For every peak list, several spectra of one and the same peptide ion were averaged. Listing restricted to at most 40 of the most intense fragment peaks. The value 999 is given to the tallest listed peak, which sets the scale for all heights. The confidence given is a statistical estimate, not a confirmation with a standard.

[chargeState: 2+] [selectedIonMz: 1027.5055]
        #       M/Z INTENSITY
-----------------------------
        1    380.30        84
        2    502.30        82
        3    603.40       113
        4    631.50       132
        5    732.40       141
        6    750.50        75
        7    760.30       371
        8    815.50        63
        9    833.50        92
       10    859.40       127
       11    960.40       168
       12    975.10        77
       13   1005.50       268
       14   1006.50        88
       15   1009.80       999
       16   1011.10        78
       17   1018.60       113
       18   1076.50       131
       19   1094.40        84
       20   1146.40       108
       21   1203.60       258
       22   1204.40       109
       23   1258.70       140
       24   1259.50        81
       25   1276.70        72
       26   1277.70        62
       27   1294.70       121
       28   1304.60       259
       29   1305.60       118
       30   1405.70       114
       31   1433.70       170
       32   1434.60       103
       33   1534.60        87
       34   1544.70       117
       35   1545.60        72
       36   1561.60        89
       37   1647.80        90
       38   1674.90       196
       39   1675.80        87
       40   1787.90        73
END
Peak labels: {"502.30": "y4", "631.50": "y5", "760.30": "y6", "859.40": "y7", "960.40": "y8", "1146.40": "y10", "1203.60": "y11", "1304.60": "y12", "1433.70": "y13", "1561.60": "y14", "1674.90": "y15", "1787.90": "y16", "380.30": "b3", "750.50": "b6", "1094.40": "b10", "1294.70": "b12", "1544.70": "y14-17", "603.40": "b5-18", "732.40": "b6-18", "1005.50": "b9-18", "1076.50": "b10-18", "1276.70": "b12-18", "1405.70": "b13-18", "1534.60": "b14-18", "1647.80": "b15-18", "833.50": "b7-18 or b15^2", "1018.60": "precursor-18^2", "1204.40": "y11 M+1", "1305.60": "y12 M+1", "1434.60": "y13 M+1", "1545.60": "y14-17 M+1", "1675.80": "y15 M+1"}
Match: EHILQETGDATVEELQNK
Assignment confidence: near certain
Protein match: DNA-directed RNA polymerase I subunit rpa34 (rpa34, Q9USZ4)
Protein's organism: Schizosaccharomyces pombe

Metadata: The biological material was derived from Schizosaccharomyces pombe. The peptide ions were fragmented by CID. MS2 resolution: low (0.5 m/z tolerance).